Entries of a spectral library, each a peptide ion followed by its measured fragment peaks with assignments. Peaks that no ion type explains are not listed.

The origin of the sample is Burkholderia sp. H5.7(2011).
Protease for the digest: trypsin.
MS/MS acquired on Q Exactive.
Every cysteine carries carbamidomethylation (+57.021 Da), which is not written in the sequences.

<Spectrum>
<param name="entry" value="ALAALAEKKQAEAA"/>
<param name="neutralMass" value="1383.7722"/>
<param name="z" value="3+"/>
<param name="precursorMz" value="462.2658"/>
<peak_mz>102.056 143.082 157.134 161.092 173.092 185.129 201.088 256.166 327.203 473.256 529.797 565.315 600.833 617.324 745.424 856.454 874.471 945.503</peak_mz>
<intensity>0.06 0.10 1.00 0.08 0.09 0.38 0.07 0.24 0.07 0.08 0.15 0.14 0.37 0.06 0.08 0.13 0.08 0.13</intensity>
<ion>"imm(E)" "y2-H2O" "a2" "y2" "int. AE-CO" "b2" "int. AE" "b3" "b4" "y9++" "y10++" "y11++" "y12++" "y6" "y7" "y8-H2O" "y8" "y9"</ion>
</Spectrum>
Estimated probability: 99%